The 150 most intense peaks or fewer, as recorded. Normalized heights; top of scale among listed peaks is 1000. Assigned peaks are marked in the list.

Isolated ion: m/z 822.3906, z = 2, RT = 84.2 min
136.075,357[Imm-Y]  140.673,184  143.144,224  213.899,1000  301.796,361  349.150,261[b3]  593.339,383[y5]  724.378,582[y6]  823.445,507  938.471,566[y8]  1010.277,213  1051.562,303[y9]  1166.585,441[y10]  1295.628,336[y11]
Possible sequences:
- YGQEDIDVMGLTFR | 0.90
Modified residues: none; Molecular formula: C72H110N18O24S; Calculated monoisotopic mass: 1642.7661 Da; Precursor error: +0.3 ppm; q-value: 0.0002; Protein match: S-arrestin (Sag, P20443); Location: 68-81; Protein's organism: Mus musculus

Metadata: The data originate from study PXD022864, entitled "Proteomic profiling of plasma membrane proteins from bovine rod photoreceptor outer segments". The study covers Bos taurus and Mus musculus. Experimental condition: material: retina serial section; section number: 5. Protein cleavage by trypsin. The spectra come from Q Exactive HF, and fragmentation was by HCD.